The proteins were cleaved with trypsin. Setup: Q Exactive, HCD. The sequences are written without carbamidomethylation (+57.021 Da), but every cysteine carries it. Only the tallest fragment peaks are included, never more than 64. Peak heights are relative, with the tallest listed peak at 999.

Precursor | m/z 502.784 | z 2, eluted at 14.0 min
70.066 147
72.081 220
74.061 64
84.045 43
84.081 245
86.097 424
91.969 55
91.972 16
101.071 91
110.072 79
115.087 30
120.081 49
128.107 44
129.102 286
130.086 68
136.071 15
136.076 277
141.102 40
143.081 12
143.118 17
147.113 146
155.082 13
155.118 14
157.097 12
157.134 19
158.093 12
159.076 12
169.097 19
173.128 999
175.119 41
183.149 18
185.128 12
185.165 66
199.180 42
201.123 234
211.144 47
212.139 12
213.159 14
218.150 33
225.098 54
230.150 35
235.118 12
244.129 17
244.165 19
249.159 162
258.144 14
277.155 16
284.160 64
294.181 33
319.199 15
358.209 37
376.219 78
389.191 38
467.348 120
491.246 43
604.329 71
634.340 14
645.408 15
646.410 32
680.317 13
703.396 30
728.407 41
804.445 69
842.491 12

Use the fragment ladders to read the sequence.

The precursor at m/z 502.784, charge 2+, has a neutral mass of 1003.553 Da.

y series, C-terminal end first, starting from the mass of water plus a proton (19.018):
y1 147.113: +128.095 = K
y2 218.150: +71.037 = A
y3 319.199: +101.049 = T
y4 376.219: +57.020 = G
y5 491.246: +115.027 = D
y6 604.329: +113.083 = L/I
y7 703.396: +99.067 = V
y8 804.445: +101.049 = T
What is left from the last y ion to MH+: 200.12 = perhaps L/I + S, or T + V (order unknown)

Result: <gap 200.12>TVLDGTAK, incomplete where a mass is shown. Mass does not tell L from I, so L stands for either.

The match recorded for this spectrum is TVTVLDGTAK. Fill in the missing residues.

200.12 = TV (calculated 200.116)
Peptide mass: 1003.555 Da (calculated).

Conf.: confident
Peak identities: y1 at 147.113; y2 at 218.150; y3 at 319.199; y4 at 376.219; y5 at 491.246; y6 at 604.329; y7 at 703.396; y8 at 804.445; b2 at 201.123; y1-H2O at 129.102; y1-NH3 at 130.086; y4-H2O at 358.209; b3-H2O at 284.160; a1 at 74.061; a2 at 173.128; int GT at 159.076; int VL-CO at 185.165; int VL at 213.159; immonium V at 72.081; immonium K-NH3 at 84.081; immonium L/I at 86.097